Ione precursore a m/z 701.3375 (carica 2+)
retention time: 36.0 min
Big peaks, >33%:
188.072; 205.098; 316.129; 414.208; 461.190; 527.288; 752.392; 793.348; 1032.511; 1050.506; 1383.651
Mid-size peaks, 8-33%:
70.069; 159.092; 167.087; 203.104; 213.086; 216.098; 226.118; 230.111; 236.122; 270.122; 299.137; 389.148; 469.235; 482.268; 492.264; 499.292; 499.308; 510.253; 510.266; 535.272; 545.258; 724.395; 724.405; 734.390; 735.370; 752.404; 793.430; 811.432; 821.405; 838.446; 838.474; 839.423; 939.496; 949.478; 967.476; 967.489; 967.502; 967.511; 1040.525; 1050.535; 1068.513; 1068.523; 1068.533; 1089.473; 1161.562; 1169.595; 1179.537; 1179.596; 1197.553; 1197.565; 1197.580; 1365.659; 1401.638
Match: QERLPQSQTEW
Certainty: 99%
PTMs: none
Chemical formula: C60H92N18O21
Calculated monoisotopic mass: 1400.6684 Da
Mass error: -5.7 ppm
Intensity explained: 36%
Backbone bonds with an ion: 7 of 10
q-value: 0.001
Source protein: Protein Aster-B (GRAMD1B, Q3KR37)
Residues: 668-678
Taxon: Homo sapiens
Order taken from the database: Q1-R3, P5-Q6
Assignments: 159.09 [imm(W)]; 205.10 [y1]; 230.11 [a2]; 316.13 [y2-H2O]; 414.21 [b3]; 510.27 [b4-NH3]; 527.29 [b4]; 724.41 [a6]; 734.39 [b6-H2O]; 735.37 [b6-NH3]; 752.40 [b6]; 839.42 [b7]; 939.50 [a8]; 949.48 [b8-H2O]; 967.50 [b8]; 1050.54 [b9-H2O]; 1068.53 [b9]; 1179.60 [b10-H2O]; 1197.58 [b10]

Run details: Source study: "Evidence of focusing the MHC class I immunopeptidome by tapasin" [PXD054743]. Sample: Homo sapiens. Sample conditions: strain: LCL 721.220; material: B-lymphoblast cell line; genotype: HLA-B*44:02 with tapasin; extract: MHC class I immunoaffinity purified peptides, acid eluted; fraction: 3. The samples were not digested with a protease. Source instrument: TripleTOF 5600.